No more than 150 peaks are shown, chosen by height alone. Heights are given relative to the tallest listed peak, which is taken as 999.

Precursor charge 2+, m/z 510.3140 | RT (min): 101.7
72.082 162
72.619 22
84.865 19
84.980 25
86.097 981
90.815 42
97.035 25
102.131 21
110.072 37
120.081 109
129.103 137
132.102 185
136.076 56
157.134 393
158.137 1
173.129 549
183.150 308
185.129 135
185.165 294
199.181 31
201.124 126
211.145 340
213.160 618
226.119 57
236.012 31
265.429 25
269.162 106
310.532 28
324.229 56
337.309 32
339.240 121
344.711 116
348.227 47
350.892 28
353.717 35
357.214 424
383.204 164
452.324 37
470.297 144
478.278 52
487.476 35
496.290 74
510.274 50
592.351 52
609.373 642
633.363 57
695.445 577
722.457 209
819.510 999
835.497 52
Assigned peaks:
* 86.097 = immonium L/I
* 110.072 = immonium H
* 132.102 = y1+
* 173.129 = a2+
* 183.150 = internal-IP-CO
* 201.124 = b2+
* 211.145 = internal-IP
* 269.162 = y2+
* 324.229 = internal-IPL
* 383.204 = y3+
* 478.278 = y4-H2O+
* 496.290 = y4+
* 592.351 = y5-NH3+
* 609.373 = y5+
* 722.457 = y6+
* 819.510 = y7+
Candidate: SIPLLINHL - firm
Molecular formula: C48H82N12O12 | Theoretical neutral mass: 1018.6175 Da | Mass error: -4.0 ppm | Backbone bonds with an ion: 7 of 8 | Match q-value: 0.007 | Protein's organism: Homo sapiens | Measured neutral mass: 1018.613 Da

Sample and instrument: organism=Homo sapiens. The workflow contained no protease digestion step. Acquisition was done on Q Exactive HF.